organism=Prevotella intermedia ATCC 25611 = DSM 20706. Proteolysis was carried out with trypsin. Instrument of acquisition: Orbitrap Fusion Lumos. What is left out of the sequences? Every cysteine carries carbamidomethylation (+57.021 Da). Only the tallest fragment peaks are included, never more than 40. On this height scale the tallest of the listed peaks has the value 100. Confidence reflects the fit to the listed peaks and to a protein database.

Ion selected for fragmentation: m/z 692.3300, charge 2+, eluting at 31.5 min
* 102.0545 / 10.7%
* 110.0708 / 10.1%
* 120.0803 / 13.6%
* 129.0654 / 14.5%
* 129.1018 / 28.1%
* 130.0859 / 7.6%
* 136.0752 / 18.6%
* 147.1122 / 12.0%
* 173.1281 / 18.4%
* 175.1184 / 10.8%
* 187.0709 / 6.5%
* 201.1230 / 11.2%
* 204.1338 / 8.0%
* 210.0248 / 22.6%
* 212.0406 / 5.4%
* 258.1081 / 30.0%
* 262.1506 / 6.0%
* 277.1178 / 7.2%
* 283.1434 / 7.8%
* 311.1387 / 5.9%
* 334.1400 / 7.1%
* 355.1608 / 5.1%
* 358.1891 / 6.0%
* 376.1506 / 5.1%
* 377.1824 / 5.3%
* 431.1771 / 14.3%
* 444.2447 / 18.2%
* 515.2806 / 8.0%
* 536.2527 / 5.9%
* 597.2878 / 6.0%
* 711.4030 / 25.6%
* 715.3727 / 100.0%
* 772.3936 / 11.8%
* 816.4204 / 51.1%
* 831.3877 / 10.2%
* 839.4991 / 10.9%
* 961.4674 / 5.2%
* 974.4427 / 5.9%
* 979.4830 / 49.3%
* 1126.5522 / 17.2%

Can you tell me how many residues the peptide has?
The peptide has 12 residues.

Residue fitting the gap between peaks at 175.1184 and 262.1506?
Between the peaks lies a gap of 87.0322, matching serine (S), for which the residue mass is 87.0320.

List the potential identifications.
AGEFYTPQEVSR, confident, 99%

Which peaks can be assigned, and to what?
m/z 102.0545: imm(E)
m/z 120.0803: imm(F)
m/z 129.0654: b2
m/z 136.0752: imm(Y)
m/z 175.1184: y1
m/z 187.0709: int GE
m/z 258.1081: b3
m/z 262.1506: y2
m/z 277.1178: int EF
m/z 283.1434: int FY-CO
m/z 311.1387: int FY
m/z 334.1400: int GEF
m/z 355.1608: int PQE
m/z 358.1891: y6 2+
m/z 715.3727: y6
m/z 816.4204: y7
m/z 961.4674: y8-H2O
m/z 979.4830: y8
m/z 1126.5522: y9